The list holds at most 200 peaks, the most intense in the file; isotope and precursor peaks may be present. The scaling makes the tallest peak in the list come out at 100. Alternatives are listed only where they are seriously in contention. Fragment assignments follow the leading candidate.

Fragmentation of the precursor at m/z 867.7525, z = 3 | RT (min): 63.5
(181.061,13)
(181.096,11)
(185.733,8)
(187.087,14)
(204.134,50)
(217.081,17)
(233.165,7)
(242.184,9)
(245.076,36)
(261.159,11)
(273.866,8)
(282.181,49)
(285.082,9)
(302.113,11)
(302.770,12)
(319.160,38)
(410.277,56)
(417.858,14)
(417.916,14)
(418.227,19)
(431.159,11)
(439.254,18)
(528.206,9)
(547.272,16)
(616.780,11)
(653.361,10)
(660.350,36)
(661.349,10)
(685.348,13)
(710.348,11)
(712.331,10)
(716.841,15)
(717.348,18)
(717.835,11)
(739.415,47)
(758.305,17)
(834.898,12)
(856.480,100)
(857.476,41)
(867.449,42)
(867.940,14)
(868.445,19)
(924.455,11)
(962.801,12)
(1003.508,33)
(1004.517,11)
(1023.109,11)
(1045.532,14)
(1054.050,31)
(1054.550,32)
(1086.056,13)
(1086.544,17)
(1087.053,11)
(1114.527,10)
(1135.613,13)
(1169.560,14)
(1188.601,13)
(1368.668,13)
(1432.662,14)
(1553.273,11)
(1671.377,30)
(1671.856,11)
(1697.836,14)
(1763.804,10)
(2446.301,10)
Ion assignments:
204.134 y2
319.160 y3
418.227 y4
547.272 y5
660.350 y6
856.480 y8
1003.508 y9
1188.601 y11
1432.662 y13
716.841 y13^2
1086.056 y20^2
245.076 b2
431.159 b3
528.206 b4
712.331 b6
1169.560 b10
1114.527 y10-NH3
1054.050 y20-CH4SO^2
217.081 a2
242.184 internal-LK
282.181 internal-PAL
410.277 internal-PALK
439.254 internal-PVLE
661.349 y6 isotope
717.348 y13^2 isotope
857.476 y8 isotope
1004.517 y9 isotope
1054.550 y20-CH4SO^2 isotope
Suggested sequence: DEWPALKPTMPM[Oxidation]GQM[Oxidation]PVLEVDGK (99%)
Modified residues: oxidation on M12 and oxidation on M15
Precursor mass error: +1.2 ppm
Bonds covered: 13 of 22
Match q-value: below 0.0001
From protein: Glutathione S-transferase S1 (GstS1, P41043)
Protein positions: 83-105
Organism: Drosophila melanogaster

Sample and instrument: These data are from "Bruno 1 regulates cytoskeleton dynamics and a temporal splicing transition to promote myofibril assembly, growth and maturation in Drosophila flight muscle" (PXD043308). Species sampled: Drosophila melanogaster. Sample conditions: material: flight muscle. Protein digestion was performed with trypsin. MS2 spectra: HCD, acquired on Q Exactive HF.